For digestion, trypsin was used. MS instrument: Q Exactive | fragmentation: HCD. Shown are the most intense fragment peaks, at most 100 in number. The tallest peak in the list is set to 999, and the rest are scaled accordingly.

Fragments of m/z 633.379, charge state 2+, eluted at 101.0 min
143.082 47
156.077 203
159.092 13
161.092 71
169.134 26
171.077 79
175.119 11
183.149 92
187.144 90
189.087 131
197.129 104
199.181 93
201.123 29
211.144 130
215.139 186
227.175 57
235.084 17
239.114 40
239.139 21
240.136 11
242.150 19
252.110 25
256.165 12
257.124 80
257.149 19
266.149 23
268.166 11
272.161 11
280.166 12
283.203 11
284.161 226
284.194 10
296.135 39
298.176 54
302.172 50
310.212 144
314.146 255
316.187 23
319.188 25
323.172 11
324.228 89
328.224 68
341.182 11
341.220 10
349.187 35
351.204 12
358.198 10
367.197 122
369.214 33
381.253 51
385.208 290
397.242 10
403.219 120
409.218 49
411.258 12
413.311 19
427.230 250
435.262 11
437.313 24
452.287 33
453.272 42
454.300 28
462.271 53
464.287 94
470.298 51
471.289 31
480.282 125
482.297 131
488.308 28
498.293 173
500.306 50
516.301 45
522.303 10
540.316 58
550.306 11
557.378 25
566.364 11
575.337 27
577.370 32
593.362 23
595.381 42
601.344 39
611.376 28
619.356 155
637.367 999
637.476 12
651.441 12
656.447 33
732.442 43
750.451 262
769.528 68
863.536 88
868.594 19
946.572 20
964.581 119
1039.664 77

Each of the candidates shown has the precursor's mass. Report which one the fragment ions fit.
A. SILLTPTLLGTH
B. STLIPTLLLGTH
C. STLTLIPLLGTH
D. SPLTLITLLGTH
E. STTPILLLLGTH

Answer: C

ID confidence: confident, 99%
Explained peaks: {"y6": 637.367, "b4-H2O": 385.208, "y7": 750.451, "y3": 314.146, "y4": 427.230, "b3-H2O": 284.161, "y1": 156.077, "internal TL": 215.139, "b5-H2O": 498.293, "y6-H2O": 619.356, "internal LTL-H2O": 310.212, "internal PLLGT": 482.297, "b2": 189.087, "internal IP": 211.144, "b4": 403.219, "y9": 964.581, "internal TL-H2O": 197.129, "internal LI-CO": 199.181, "internal IP-CO": 183.149, "internal TL-CO": 187.144, "internal LIP": 324.228, "y8": 863.536, "y2": 257.124, "b2-H2O": 171.077, "a2": 161.092, "internal LTL": 328.224, "y5": 540.316, "internal LI": 227.175, "internal TLT-H2O": 298.176, "b3": 302.172, "y4-H2O": 409.218, "b5": 516.301, "y7-H2O": 732.442, "y2-H2O": 239.114, "y3-H2O": 296.135, "b6-H2O": 611.376, "a5": 488.308, "y6 2+": 319.188, "internal LIPL": 437.313, "internal TLT": 316.187, "y9-H2O": 946.572, "internal LGT": 272.161, "y5-H2O": 522.303}